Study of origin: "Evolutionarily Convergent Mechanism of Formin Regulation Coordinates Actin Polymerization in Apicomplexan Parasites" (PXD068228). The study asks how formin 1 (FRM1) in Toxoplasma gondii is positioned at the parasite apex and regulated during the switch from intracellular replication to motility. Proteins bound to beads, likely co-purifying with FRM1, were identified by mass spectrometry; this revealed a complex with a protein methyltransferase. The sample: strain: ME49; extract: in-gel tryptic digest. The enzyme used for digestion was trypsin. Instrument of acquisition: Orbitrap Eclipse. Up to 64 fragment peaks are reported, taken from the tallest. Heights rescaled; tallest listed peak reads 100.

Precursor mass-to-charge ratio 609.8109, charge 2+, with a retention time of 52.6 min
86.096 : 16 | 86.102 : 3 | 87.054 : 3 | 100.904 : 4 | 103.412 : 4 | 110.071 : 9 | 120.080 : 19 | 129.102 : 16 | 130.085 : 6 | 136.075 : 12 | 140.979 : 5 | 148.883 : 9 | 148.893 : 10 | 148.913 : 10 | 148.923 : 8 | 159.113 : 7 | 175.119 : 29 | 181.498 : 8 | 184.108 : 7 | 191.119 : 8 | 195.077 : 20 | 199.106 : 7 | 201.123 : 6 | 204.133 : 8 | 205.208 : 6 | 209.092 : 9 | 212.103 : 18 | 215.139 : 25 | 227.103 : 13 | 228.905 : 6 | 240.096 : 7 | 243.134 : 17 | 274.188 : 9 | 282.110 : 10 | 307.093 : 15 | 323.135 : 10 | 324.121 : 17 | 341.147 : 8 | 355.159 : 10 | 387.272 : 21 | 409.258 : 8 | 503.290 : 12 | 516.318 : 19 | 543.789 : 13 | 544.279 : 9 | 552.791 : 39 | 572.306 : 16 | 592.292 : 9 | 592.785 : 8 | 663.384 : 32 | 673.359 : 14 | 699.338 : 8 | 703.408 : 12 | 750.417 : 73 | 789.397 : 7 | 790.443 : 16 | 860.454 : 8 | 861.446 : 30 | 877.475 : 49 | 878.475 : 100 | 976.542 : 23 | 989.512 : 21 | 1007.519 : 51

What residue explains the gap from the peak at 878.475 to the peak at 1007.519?
The spacing of 129.044 matches glutamate (E), whose residue mass is 129.043.

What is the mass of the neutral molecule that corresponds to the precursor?
From (m/z − 1.00728) × 2 we get 1217.607 Da.

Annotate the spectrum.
[(175.119, "y1+ +R"), (274.188, "y2+ +V"), (387.272, "y3+ +L"), (516.318, "y4+ +E"), (663.384, "y5+ +F"), (750.417, "y6+ +S"), (878.475, "y7+ +Q"), (1007.519, "y8+ +E"), (552.791, "y9++ +P"), (212.103, "b2+ +NP"), (341.147, "b3+ +E"), (861.446, "y7-NH3+"), (989.512, "y8-H2O+"), (543.789, "y9-H2O++"), (544.279, "y9-NH3++"), (195.077, "b2-NH3+"), (323.135, "b3-H2O+"), (324.121, "b3-NH3+"), (87.054, "a1+"), (184.108, "a2+"), (199.106, "int PE-CO"), (209.092, "int PE-H2O"), (215.139, "int EL-CO"), (227.103, "int PE"), (243.134, "int EL"), (355.159, "int PEQ"), (86.096, "immonium L/I"), (120.080, "immonium F")]

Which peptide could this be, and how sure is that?
NPEQSFELVR
Confidence: 99%
Other contenders: none close

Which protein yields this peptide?
Dihydropteroate synthase (TGME49_259550, A0A125YMN5), residues 629 to 638.

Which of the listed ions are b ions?
b2 and b3.

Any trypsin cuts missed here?
No missed sites.

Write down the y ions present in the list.
y1, y2, y3, y4, y5, y6, y7, y8 and y9.